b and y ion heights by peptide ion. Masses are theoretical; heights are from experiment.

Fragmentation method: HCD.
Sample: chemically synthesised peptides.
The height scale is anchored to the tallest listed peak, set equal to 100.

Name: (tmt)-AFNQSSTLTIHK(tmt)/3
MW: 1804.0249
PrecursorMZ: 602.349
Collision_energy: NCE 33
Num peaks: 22
257.171 59 y2++
301.207 9 b1
313.713 12 y3++
364.237 11 y4++
376.276 64 y1
420.779 8 y5++
448.276 8 b2
471.303 4 y6++
513.335 100 y2
514.819 3 y7++
562.319 10 b3
626.419 29 y3
690.377 13 b4
727.466 30 y4
777.409 13 b5
840.550 7 y5
864.441 10 b6
941.598 4 y6
965.489 17 b7
1028.630 3 y7
1078.573 7 b8
1179.621 10 b9

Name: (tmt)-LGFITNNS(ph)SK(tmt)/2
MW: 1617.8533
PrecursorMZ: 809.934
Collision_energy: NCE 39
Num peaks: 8
343.254 49 b1
376.276 100 y1
400.276 48 b2
463.308 37 y2
547.344 77 b3
660.428 33 b4
875.519 13 b6
989.562 10 b7

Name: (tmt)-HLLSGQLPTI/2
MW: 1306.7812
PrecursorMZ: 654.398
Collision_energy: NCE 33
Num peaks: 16
132.102 2 y1
233.150 18 y2
330.202 100 y3
367.229 6 b1
369.229 3 b5++
433.258 60 b6++
443.286 7 y4
480.313 12 b2
489.800 18 b7++
538.327 3 b8++
588.851 4 b9++
593.397 18 b3
680.429 6 b4
737.451 12 b5
865.509 78 b6
978.593 85 b7

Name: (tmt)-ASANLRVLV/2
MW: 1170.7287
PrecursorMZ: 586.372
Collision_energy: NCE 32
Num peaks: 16
118.086 4 y1
231.170 24 y2
301.207 24 b1
330.239 2 y3
388.239 12 b2
421.756 100 b6++
459.276 14 b3
471.290 27 b7++
486.340 5 y4
527.832 61 b8++
573.319 48 b4
599.424 5 y5
686.403 16 b5
713.467 6 y6
784.504 6 y7
871.536 26 y8

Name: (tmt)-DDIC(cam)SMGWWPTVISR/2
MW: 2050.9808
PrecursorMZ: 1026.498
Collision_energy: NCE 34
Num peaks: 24
175.119 23 y1
262.151 12 y2
345.197 30 b1
375.235 11 y3
460.224 100 b2
474.303 6 y4
573.308 25 b3
575.351 4 y5
672.404 52 y6
733.339 16 b4
820.371 15 b5
858.483 24 y7
951.411 14 b6
1008.433 28 b7
1044.562 7 y8
1101.584 17 y9
1194.512 28 b8
1232.625 6 y10
1319.656 9 y11
1380.591 14 b9
1479.687 11 y12
1592.771 10 y13
1707.798 4 y14
1877.876 1 b14

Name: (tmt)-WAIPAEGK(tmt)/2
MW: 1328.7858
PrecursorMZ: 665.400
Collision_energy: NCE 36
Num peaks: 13
365.718 1 y5++
376.276 5 y1
416.250 24 b1
433.297 19 y2
487.287 70 b2
562.340 8 y3
600.371 54 b3
633.377 5 y4
730.430 100 y5
768.461 2 b5
843.514 11 y6
897.503 3 b6
914.551 12 y7

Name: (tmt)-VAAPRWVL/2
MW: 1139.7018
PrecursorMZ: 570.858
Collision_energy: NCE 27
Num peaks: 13
132.102 6 y1
231.170 12 y2
329.239 49 b1
362.737 75 b5++
400.276 19 b2
417.250 4 y3
455.777 19 b6++
471.313 32 b3
505.311 100 b7++
670.404 13 y5
724.467 4 b5
741.441 10 y6
812.478 49 y7

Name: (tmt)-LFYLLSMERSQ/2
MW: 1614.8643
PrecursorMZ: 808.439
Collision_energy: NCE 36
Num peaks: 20
147.076 11 y1
234.108 19 y2
343.254 100 b1
390.210 28 y3
490.323 66 b2
519.252 6 y4
650.293 7 y5
653.386 65 b3
691.889 32 b9++
735.405 12 b10++
737.325 28 y6
766.470 69 b4
850.409 33 y7
879.554 39 b5
963.493 33 y8
966.586 26 b6
1097.627 5 b7
1126.556 36 y9
1226.669 13 b8
1273.625 68 y10

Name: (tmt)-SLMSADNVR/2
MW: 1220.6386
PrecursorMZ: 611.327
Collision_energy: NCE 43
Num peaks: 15
175.119 92 y1
274.187 19 y2
317.202 51 b1
388.230 100 y3
430.286 45 b2
503.257 6 y4
561.327 40 b3
574.294 4 y5
648.359 37 b4
661.326 13 y6
719.396 13 b5
792.367 14 y7
834.423 65 b6
905.451 9 y8
948.466 20 b7

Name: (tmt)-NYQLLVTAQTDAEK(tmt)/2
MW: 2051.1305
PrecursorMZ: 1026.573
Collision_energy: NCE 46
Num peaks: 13
344.213 88 b1
376.276 37 y1
505.318 11 y2
507.276 58 b2
576.355 21 y3
635.335 100 b3
691.382 5 y4
748.419 42 b4
792.430 3 y5
861.503 16 b5
960.572 3 b6
991.526 1 y7
1092.573 2 y8

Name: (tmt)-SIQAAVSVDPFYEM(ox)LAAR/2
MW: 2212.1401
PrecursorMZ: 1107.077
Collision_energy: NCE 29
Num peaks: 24
175.119 8 y1
246.156 2 y2
317.202 14 b1
430.277 21 y4
558.345 27 b3
577.313 5 y5
629.382 26 b4
700.419 35 b5
799.488 39 b6
886.520 13 b7
985.588 11 b8
1100.615 100 b9
1113.540 67 y9
1228.567 6 y10
1327.635 2 y11
1344.736 4 b11
1414.667 12 y12
1507.799 2 b12
1513.736 7 y13
1584.773 7 y14
1636.842 4 b13
1655.810 5 y15
1783.868 4 y16
1896.952 1 y17